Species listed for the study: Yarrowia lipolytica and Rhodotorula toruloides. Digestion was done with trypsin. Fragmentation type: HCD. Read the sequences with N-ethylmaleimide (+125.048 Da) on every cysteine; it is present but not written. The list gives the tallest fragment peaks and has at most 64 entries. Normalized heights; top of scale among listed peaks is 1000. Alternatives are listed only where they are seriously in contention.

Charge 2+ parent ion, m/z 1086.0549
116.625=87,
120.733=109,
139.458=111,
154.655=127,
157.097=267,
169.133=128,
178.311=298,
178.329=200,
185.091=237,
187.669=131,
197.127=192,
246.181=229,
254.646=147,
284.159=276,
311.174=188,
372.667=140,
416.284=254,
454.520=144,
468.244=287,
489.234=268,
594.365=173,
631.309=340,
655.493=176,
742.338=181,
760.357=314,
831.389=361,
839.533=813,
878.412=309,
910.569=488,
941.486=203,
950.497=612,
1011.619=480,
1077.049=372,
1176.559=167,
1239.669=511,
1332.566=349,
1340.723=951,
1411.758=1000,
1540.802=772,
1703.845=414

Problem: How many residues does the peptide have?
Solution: Number of residues: 20.

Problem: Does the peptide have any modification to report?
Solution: The answer is no.

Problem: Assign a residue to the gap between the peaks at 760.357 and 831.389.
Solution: They sit 71.032 apart, and that matches alanine (A) (residue mass 71.037).

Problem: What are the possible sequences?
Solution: SPSPVYEATCTAPVNIAVVK (confidence 0.99)

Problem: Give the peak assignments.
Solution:
a2: 157.097
int PV-CO: 169.133
b2: 185.091
int PV: 197.127
y2: 246.181
int SPV: 284.159
y4: 416.284
b5: 468.244
int PVYE: 489.234
b6: 631.309
b7-H2O: 742.338
b7: 760.357
b8: 831.389
y8: 839.533
y9: 910.569
y17-H2O++: 941.486
y17++: 950.497
y10: 1011.619
prec-H2O++: 1077.049
y11: 1239.669
b12: 1332.566
y12: 1340.723
y13: 1411.758
y14: 1540.802

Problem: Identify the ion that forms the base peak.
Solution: m/z 1411.758 corresponds to y13, i.e. the last 13 residues (ATCTAPVNIAVVK), charge 1+.

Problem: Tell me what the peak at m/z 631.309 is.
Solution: Peak m/z 631.309 -> b6: the first 6 residues (SPSPVY), charge 1+.

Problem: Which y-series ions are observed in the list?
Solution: y2, y4, y8, y9, y10, y11, y12, y13, y14 and y17.

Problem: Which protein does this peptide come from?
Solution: Diphosphomevalonate decarboxylase (FGENESH: predicted gene_2.5, A0A0K3C915, Rhodotorula toruloides), residues 2 to 21.